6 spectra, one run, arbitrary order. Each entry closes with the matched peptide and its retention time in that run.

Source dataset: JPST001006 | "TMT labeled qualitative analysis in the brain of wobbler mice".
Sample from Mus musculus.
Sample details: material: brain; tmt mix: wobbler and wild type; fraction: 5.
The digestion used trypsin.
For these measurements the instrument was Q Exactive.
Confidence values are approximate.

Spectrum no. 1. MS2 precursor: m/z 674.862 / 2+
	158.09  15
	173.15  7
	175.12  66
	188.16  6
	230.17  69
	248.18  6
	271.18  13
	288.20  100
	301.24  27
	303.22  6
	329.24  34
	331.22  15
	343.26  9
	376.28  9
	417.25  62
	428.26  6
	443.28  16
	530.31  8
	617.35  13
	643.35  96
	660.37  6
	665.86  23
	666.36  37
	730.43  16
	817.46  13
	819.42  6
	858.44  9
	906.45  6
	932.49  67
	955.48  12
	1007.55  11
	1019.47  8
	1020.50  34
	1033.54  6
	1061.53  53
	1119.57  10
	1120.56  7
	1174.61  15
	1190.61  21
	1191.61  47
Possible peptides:
1. [+229.1629]-VNSSLSDELR [almost certain, 99%]
Interpreted peaks:
  158.09 y1-17
  175.12 y1
  230.17 tag ion
  271.18 y2-17
  288.20 y2
  301.24 a1
  329.24 b1
  417.25 y3
  443.28 b2
  530.31 b3
  617.35 b4
  665.86 prec-18^2
  666.36 prec-17^2
  730.43 b5
  817.46 b6
  819.42 y7
  906.45 y8
  932.49 b7
  1020.50 y9
  1033.54 a8
  1061.53 b8
  1174.61 b9
Recorded at 29.8 min

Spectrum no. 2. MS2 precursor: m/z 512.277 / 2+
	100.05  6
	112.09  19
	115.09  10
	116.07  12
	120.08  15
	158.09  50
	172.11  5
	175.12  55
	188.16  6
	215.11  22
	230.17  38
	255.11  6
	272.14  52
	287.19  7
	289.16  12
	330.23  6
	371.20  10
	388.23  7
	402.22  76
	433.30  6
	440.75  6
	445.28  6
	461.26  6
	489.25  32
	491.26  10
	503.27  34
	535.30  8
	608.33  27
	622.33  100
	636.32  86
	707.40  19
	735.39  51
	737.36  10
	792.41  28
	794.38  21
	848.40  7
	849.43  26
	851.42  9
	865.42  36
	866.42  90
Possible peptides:
1. [+229.1629]-GDSFVGGR [almost certain, 99%]
Interpreted peaks:
  112.09 R-17 immonium
  120.08 F immonium
  158.09 y1-17
  175.12 y1
  215.11 y2-17
  230.17 tag ion
  272.14 y3-17
  287.19 b1
  289.16 y3
  371.20 y4-17
  388.23 y4
  402.22 b2
  489.25 b3
  503.27 prec-18^2
  535.30 y5
  608.33 a4
  622.33 y6
  636.32 b4
  707.40 a5
  735.39 b5
  737.36 y7
  792.41 b6
  849.43 b7
Recorded at 20.2 min

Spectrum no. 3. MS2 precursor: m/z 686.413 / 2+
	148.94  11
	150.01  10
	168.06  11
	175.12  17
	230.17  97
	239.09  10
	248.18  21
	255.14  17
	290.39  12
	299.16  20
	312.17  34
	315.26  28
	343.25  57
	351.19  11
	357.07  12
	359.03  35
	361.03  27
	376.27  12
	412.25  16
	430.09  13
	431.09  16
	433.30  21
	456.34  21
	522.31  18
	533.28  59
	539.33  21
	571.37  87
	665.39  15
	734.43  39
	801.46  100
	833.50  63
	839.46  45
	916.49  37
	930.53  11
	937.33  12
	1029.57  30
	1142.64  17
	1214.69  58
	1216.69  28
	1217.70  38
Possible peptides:
1. [+229.1629]-LLDYVPIGPR [almost certain, 99%]
Interpreted peaks:
  175.12 y1
  230.17 tag ion
  255.14 y2-17
  312.17 y3-17
  315.26 a1
  343.25 b1
  456.34 b2
  522.31 y5-17
  539.33 y5
  571.37 b3
  734.43 b4
  801.46 y7
  833.50 b5
  916.49 y8
  1029.57 y9
Recorded at 47.1 min

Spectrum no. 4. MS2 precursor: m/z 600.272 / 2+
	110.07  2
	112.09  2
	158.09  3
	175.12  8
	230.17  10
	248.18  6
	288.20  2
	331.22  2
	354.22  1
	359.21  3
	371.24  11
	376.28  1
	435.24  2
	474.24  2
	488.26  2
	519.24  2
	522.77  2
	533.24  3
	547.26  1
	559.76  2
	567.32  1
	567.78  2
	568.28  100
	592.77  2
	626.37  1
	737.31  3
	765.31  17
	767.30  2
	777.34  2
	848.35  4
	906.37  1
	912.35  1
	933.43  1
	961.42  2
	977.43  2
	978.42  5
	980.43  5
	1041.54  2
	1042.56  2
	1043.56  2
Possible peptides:
1. [+229.1629]-EC[+57.0215]MDM[+15.9949]LR [almost certain, 99%]
Interpreted peaks:
  112.09 R-17 immonium
  158.09 y1-17
  175.12 y1
  230.17 tag ion
  288.20 y2
  331.22 a1
  359.21 b1
  371.24 y3-64
  435.24 y3
  519.24 b2
  533.24 y4-17
  568.28 prec-64^2
  737.31 a4
  765.31 b4
  777.34 y6-64
  848.35 b5-64
  912.35 b5
Recorded at 22.6 min

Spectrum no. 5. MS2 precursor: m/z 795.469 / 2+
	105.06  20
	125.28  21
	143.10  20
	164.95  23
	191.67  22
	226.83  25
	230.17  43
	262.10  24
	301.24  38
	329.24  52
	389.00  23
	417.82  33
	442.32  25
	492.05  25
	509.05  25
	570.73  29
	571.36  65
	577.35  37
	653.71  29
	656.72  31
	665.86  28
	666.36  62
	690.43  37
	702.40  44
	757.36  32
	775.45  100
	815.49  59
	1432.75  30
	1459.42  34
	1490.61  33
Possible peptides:
1. [+229.1629]-VLEMLPGSASK[+229.1629] [almost certain, 99%]
Interpreted peaks:
  230.17 tag ion
  301.24 a1
  329.24 b1
  442.32 b2
  571.36 b3
  702.40 b4
  775.45 y6
  815.49 b5
Recorded at 42.8 min

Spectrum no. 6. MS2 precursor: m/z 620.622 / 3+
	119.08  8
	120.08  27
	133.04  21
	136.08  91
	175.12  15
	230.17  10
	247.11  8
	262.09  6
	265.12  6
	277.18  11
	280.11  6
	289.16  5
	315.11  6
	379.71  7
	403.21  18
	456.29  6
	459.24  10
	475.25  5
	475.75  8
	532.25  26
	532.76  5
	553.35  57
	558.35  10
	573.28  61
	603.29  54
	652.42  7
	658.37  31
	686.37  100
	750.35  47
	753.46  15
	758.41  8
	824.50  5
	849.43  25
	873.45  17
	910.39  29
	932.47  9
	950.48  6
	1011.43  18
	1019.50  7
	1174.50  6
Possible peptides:
1. [+229.1629]-NDGGIYTC[+57.0215]FAENNR [almost certain, 99%]
Interpreted peaks:
  120.08 F immonium
  133.04 C(cam) immonium
  136.08 Y immonium
  175.12 y1
  230.17 tag ion
  247.11 int. YT-18
  262.09 int. TC[+57.0215]
  265.12 int. YT
  289.16 y2
  403.21 y3
  459.24 b2
  532.25 y4
  573.28 b4
  603.29 y5
  658.37 a5
  686.37 b5
  750.35 y6
  849.43 b6
  910.39 y7
  932.47 b7-18
  950.48 b7
  1011.43 y8
  1174.50 y9
Likely also present: [+229.1629]-TLNEADC[+57.0215]ATVPPAIR/3 at m/z 619.66, with y4 456.29, y5 553.35, b3 558.35, y6 652.42, y7 753.46, y8 824.50, b6 873.45
Recorded at 32.4 min